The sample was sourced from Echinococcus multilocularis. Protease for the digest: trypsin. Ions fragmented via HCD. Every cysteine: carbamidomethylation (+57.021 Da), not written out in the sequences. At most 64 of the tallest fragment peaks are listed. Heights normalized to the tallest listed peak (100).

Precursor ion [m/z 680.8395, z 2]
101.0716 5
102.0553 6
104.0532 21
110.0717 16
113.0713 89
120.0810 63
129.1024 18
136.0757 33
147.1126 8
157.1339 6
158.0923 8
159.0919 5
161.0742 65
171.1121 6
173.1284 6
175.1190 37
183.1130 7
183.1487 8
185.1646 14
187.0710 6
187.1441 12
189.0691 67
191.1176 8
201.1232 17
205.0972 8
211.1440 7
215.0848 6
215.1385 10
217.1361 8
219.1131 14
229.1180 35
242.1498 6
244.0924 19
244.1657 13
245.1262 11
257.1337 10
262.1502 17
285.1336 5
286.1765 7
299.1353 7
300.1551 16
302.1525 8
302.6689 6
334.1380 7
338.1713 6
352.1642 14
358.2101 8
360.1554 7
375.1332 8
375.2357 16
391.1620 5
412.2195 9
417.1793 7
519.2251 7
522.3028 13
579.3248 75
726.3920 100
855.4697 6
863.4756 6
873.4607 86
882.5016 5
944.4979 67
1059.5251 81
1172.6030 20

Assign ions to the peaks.
mz,ion
175.12,y1 +R
262.15,y2 +S
375.24,y3 +L
522.30,y4 +F
579.32,y5 +G
726.39,y6 +F
873.46,y7 +F
944.50,y8 +A
1059.53,y9 +D
1172.60,y10 +L
189.07,b2 +GM
302.15,b3 +L
417.18,b4 +D
158.09,y1-NH3
245.13,y2-NH3
358.21,y3-NH3
161.07,a2
173.13,int(LS-CO)
183.11,int(LS-H2O)
187.07,int(DA)
191.12,int(AF-CO)
201.12,int(LS)
205.10,int(FG)
219.11,int(AF)
229.12,int(LD)
300.16,int(LDA)
334.14,int(DAF)
352.16,int(FFG)
360.16,int(MLD)
104.05,imm(M)
120.08,imm(F)

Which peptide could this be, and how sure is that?
GMLDAFFGFLSR
Posterior probability: 99%
Competing matches: none

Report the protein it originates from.
Nuclear migration protein nudC (EmuJ_000463400, A0A068Y2R1), residues 31 to 42.